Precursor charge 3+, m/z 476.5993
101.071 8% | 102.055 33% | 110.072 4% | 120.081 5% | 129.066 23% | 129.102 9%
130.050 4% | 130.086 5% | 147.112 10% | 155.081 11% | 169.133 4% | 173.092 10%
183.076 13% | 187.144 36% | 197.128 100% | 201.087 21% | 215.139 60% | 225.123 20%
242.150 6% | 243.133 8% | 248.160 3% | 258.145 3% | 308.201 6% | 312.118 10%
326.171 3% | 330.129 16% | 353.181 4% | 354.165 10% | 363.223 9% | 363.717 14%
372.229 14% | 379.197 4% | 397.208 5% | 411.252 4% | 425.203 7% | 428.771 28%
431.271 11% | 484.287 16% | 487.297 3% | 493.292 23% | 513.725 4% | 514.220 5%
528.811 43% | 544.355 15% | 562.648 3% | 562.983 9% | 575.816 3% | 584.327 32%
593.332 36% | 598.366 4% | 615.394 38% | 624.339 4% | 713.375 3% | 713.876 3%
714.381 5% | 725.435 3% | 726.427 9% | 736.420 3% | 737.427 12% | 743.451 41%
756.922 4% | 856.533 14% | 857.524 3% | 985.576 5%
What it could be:
#1 EIEAEIQALRQK [0.99]
Mods: none
Calculated monoisotopic mass: 1426.7780 Da
Error: -1.3 ppm
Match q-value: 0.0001
From protein: Neurofilament medium polypeptide (NEFM, P07197)
Order taken from the database: E1-I2, R10-Q11
Peak identities: 215.139: a2, 528.811: y9^2, 743.451: y6, 615.394: y5, 593.332: y10^2, 102.055: a1, 584.327: y10-H2O^2, 428.771: y7^2, 493.292: y8^2, 201.087: int EA, 225.123: b2-H2O, 330.129: int EAE, 484.287: y8-H2O^2, 544.355: y4, 363.717: y6-NH3^2, 372.229: y6^2, 856.533: y7, 183.076: int EA-H2O, 431.271: y3, 173.092: int EA-CO, 147.112: y1, 312.118: int EAE-H2O, 354.165: b3-H2O, 129.102: y1-H2O, 726.427: y6-NH3, 101.071: imm Q, 243.133: b2, 425.203: b4-H2O, 242.150: int IQ, 308.201: y5^2, 130.086: y1-NH3, 985.576: y8, 598.366: y5-NH3, 258.145: y2-NH3

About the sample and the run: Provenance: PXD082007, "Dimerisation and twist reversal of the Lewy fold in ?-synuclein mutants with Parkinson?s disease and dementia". Organism of origin: Homo sapiens. Digest: trypsin. Fragmented by HCD.